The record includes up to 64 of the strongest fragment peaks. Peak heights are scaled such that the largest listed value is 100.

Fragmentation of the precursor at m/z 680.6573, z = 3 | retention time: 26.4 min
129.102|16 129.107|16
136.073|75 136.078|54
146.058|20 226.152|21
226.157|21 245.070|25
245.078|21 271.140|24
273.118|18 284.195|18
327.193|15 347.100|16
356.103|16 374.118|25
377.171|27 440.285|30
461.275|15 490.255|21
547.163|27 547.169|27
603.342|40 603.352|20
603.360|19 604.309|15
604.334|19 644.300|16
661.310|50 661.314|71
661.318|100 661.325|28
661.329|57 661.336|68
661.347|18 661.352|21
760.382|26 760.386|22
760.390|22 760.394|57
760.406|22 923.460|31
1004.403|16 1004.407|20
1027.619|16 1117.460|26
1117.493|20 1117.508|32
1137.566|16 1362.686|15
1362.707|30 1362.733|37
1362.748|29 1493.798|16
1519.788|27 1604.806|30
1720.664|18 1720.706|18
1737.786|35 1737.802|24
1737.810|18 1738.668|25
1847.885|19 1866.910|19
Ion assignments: 377.171 = y(3)+ +SRD | 490.255 = y(4)+ +L | 604.309 = y(5)+ +N | 661.325 = y(6)+ +G | 760.394 = y(7)+ +V | 923.460 = y(8)+ +Y | 1362.733 = y(12)+ | 1493.798 = y(13)+ +M | 1866.910 = y(16)+ +EDE | 547.169 = b(4)+ | 1004.407 = b(8)+ | 1117.493 = b(9)+ +L | 273.118 = y(2)-NH3+ | 644.300 = y(6)-NH3+ | 1604.806 = y(14)-H2O+ | 271.140 = internal VGN | 374.118 = internal EDE | 440.285 = internal PKTL | 603.352 = internal PKTLY | 136.078 = imm Y
Suggested sequence: [Acetyl]-MEDEMPKTLYVGNLSRD - 99%
Chemical formula: C86H138N22O31S2
Theoretical neutral mass: 2038.9340 Da
Error: +7.9 ppm
Intensity explained: 30%
Source protein: Cytotoxic granule associated RNA binding protein TIA1 (TIA1, P31483)

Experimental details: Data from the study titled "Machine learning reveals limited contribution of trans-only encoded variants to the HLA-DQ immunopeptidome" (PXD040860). Species sampled: Homo sapiens. No protease was added before measurement. Source instrument: TripleTOF 5600.